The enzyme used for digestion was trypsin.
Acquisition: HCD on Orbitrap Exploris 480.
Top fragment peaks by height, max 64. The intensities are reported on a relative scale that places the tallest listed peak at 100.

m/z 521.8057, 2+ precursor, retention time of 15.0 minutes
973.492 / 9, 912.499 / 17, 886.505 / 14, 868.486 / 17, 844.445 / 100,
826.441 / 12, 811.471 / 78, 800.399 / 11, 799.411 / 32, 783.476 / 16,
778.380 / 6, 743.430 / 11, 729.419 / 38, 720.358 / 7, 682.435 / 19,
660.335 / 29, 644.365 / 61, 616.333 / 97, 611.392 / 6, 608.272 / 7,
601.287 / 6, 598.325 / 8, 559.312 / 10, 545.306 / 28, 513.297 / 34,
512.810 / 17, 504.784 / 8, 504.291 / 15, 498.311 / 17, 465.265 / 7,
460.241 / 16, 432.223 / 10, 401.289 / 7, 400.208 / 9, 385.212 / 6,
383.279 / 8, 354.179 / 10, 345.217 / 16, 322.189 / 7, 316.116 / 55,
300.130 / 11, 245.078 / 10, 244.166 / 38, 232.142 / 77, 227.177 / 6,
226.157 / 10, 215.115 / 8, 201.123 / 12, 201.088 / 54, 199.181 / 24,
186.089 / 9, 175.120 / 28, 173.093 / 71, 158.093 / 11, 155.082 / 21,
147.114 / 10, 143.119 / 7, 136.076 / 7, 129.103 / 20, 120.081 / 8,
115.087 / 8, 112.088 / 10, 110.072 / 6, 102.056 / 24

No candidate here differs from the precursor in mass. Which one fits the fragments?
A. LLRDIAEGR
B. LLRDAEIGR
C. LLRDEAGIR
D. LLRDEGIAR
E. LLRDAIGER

The answer is LLRDIAEGR, option A. Matching the b and y ions to the spectrum gives 13 for A, 10 for B, 8 for C, 8 for D and 9 for E.

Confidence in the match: 0.99
Fragment ions:
102.056: E immonium
112.088: R-NH3 immonium
158.093: y1-NH3
175.120: y1
199.181: a2
215.115: y2-NH3
227.177: b2
232.142: y2
383.279: b3
400.208: y7-NH3 2+
432.223: y4
465.265: y8 2+
498.311: b4
513.297: prec-NH3 2+
545.306: y5
611.392: b5
660.335: y6
682.435: b6
783.476: a7
799.411: y7-NH3
811.471: b7
868.486: b8
912.499: y8-NH3